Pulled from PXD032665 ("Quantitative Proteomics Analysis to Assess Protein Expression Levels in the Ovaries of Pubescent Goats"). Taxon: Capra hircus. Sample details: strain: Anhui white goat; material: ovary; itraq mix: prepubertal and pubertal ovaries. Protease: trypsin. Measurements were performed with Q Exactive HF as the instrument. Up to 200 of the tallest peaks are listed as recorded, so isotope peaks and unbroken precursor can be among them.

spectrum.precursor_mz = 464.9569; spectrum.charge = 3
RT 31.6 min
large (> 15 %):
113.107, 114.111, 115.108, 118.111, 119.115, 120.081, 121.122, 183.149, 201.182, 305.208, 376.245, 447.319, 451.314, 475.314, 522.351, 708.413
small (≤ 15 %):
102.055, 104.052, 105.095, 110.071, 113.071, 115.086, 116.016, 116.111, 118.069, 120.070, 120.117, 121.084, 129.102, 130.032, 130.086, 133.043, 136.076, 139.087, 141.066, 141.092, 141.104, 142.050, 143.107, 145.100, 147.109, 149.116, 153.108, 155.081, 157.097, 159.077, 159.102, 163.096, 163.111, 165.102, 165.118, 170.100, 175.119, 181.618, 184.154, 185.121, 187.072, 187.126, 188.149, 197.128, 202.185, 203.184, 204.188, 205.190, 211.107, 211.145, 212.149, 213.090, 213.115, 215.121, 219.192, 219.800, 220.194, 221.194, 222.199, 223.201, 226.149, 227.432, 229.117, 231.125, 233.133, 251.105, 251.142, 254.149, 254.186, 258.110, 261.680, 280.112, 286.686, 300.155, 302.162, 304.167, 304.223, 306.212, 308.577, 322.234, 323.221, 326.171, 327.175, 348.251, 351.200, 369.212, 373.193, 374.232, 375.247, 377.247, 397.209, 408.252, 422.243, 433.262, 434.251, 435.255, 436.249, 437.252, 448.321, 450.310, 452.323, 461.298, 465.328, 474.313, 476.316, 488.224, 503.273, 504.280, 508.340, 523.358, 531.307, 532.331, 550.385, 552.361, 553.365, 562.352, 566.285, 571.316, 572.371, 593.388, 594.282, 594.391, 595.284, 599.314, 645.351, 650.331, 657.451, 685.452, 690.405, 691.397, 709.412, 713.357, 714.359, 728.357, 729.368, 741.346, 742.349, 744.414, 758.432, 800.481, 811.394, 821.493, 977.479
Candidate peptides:
1) [iTRAQ8plex]-AVPLN[Deamidated]AAK[iTRAQ8plex] (0.99)
Chemical formula: C49[13C]14H109N15[15N]2O17
Precursor error: -7.8 ppm
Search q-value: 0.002
Order not shown by the fragments: none
Annotated peaks:
b(1) 376.25
b(2) 475.31
reporter ion 121.12
reporter ion 119.12
reporter ion 118.11
reporter ion 114.11
reporter ion 113.11
reporter ion 115.11
y(1) 451.31
y(2) 522.35
a(2) 447.32
y(4) 708.41
whole tag 305.21
internal PLN[Deamidated] 326.17
internal N[Deamidated]A-CO 159.08
b(2) 13C 476.32
y(3) 593.39
b(1) 13C 377.25
internal N[Deamidated]A 187.07
a(1) 348.25
y(5) 821.49
reporter ion 120.12
b(4) 685.45
reporter ion 116.11
y(4) 13C 709.41
b(5) 800.48
y(2)^2+ 261.68
a(2) 13C 448.32
internal LN[Deamidated] 229.12
y(2) 13C 523.36
y(4)-H2O 690.41
internal LN[Deamidated]A 300.16
internal PLN[Deamidated] 13C 327.18
y(4)-NH3 691.40
b(3) 572.37
whole tag 13C 306.21
y(3) 13C 594.39
internal VP 197.13
a(4) 657.45